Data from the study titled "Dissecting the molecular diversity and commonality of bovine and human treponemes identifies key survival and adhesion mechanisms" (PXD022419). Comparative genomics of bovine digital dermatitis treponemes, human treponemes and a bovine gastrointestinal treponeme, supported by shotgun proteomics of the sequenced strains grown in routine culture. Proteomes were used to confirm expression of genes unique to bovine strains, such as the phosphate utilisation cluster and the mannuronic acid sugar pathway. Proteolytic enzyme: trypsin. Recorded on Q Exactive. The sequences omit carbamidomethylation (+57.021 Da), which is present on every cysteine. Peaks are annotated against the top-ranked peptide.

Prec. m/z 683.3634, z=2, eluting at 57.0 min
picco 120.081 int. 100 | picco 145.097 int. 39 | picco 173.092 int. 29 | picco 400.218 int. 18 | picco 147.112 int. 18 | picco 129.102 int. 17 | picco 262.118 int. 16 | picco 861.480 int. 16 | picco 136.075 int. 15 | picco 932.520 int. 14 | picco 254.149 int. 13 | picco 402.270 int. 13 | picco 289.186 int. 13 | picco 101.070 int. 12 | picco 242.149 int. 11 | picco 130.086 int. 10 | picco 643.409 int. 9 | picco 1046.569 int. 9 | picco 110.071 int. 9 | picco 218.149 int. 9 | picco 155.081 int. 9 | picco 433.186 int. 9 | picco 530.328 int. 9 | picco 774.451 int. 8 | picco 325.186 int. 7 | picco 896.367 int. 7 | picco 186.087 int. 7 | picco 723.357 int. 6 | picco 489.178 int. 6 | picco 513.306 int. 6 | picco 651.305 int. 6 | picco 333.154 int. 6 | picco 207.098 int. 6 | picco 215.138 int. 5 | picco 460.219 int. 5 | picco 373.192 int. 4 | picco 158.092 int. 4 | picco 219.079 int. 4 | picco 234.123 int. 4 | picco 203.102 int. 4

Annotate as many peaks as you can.
| m/z | ion |
|---|---|
| 101.070 | imm. Q |
| 120.081 | imm. F |
| 129.102 | y1-H2O |
| 130.086 | y1-NH3 |
| 145.097 | a2 |
| 147.112 | y1 |
| 155.081 | b2-H2O |
| 158.092 | NA-CO internal |
| 173.092 | b2 |
| 186.087 | NA internal |
| 218.149 | y2 |
| 219.079 | SM internal |
| 234.123 | FN-CO internal |
| 242.149 | IQ internal |
| 262.118 | FN internal |
| 289.186 | y3 |
| 333.154 | AFN internal |
| 373.192 | MIQ internal |
| 402.270 | y4 |
| 460.219 | SMIQ internal |
| 513.306 | y5-NH3 |
| 530.328 | y5 |
| 643.409 | y6 |
| 774.451 | y7 |
| 861.480 | y8 |
| 932.520 | y9 |
| 1046.569 | y10 |

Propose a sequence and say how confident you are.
{"TAFNASMIQLAAK": "very strong, 99%"}

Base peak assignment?
What appears at m/z 120.081 is imm. F, namely the immonium ion of phenylalanine.